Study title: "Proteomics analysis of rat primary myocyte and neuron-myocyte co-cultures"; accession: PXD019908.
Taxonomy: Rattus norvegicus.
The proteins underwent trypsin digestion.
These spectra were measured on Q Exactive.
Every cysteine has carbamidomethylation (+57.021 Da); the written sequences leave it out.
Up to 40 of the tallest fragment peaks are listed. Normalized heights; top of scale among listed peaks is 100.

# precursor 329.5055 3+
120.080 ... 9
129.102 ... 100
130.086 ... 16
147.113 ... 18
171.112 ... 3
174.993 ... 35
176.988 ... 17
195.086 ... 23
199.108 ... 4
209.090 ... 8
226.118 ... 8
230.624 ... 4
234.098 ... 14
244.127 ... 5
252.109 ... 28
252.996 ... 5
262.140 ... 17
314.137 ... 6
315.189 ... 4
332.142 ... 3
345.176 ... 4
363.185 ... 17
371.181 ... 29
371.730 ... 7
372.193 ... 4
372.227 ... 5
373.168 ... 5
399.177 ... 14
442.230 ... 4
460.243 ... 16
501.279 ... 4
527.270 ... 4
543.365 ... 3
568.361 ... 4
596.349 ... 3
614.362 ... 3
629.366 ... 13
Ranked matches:
1. HGGFKPTDK (confidence 99%)
Modifications: none
Error: -3.5 ppm
Matched intensity: 71%
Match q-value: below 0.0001
Neutral mass: 985.495 Da
Annotation:
147.11: y1 +K
262.14: y2 +D
363.19: y3 +T
460.24: y4 +P
230.62: y4²⁺
195.09: b2 +HG
252.11: b3 +G
399.18: b4 +F
527.27: b5 +K
129.10: y1-H2O
130.09: y1-NH3
244.13: y2-H2O
345.18: y3-H2O
442.23: y4-H2O
234.10: b3-H2O
371.18: a4
171.11: int(PT-CO)
199.11: int(PT)
314.14: int(PTD)
120.08: immonium F